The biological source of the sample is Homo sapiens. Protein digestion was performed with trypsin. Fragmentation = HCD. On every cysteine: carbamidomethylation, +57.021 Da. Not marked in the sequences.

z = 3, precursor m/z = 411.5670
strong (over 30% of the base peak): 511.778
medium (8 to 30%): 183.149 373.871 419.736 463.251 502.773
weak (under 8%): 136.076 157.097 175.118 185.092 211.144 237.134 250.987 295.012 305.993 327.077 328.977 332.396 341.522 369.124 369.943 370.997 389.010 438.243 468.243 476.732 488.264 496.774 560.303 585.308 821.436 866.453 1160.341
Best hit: LPPSPRPQGQR (confident)
Modified residues: none; Formula: C53H89N19O15; Precursor mass error: +0.5 ppm; Intensity explained: 86%; Organism: Homo sapiens; Stretches of unproven order: P5-R6, P7-Q10
Explained peaks: 157.097 (int(PS-28)), 175.118 (y1), 183.149 (a2), 185.092 (int(PS)), 211.144 (b2), 341.522 (y9^3), 373.871 (y10^3), 419.736 (y7^2), 438.243 (int(PSPR)), 463.251 (y8^2), 502.773 (y9-18^2), 511.778 (y9^2), 560.303 (y10^2), 585.308 (y5), 821.436 (y7-17)